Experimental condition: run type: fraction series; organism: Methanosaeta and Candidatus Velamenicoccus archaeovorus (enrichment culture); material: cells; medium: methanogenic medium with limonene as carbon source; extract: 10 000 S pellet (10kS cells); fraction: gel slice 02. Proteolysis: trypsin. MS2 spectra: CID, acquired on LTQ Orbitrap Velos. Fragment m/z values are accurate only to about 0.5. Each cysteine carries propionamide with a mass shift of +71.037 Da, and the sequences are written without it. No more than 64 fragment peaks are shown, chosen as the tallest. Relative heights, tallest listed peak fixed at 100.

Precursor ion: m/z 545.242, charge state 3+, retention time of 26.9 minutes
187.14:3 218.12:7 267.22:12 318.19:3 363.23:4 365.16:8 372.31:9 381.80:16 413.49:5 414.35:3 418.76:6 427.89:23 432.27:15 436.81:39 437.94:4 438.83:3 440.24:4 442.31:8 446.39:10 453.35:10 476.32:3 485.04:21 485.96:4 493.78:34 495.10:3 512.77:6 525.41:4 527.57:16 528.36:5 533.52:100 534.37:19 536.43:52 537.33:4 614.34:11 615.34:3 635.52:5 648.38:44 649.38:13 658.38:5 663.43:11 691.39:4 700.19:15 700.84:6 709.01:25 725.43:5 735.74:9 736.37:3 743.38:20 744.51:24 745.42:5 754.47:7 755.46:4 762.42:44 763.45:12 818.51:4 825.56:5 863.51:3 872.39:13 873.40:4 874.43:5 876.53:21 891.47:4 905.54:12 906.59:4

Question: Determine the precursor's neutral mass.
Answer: 1632.704 Da [(m/z − 1.00728) × 3].

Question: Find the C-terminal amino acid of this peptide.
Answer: K (lysine).

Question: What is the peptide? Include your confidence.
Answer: {"FHAEEEENDPAFAK": 0.99}

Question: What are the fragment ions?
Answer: y5 = 533.52, y6 = 648.38, y7 = 762.42, b7++ = 436.81, b8++ = 493.78, b12++ = 709.01, b13++ = 744.51, b7-H2O++ = 427.89, b6 = 743.38, y5 13C = 534.37, y7++ = 381.80, y6 13C = 649.38, b7 = 872.39, y7 13C = 763.45, y5++ or b2-H2O = 267.22, b5 = 614.34, y8++ = 446.39, b6++ = 372.31, y3 = 365.16, y2 = 218.12, y8-NH3 = 874.43, y8 = 891.47, b5 13C = 615.34

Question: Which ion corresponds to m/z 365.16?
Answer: m/z 365.16 is assigned as y3, that is, the last 3 residues (FAK), charge 1+.

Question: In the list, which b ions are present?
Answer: b5, b6, b7, b8, b12 and b13.

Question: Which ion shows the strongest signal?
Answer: At m/z 533.52 the ion is y5, which denotes the last 5 residues (PAFAK), charge 1+.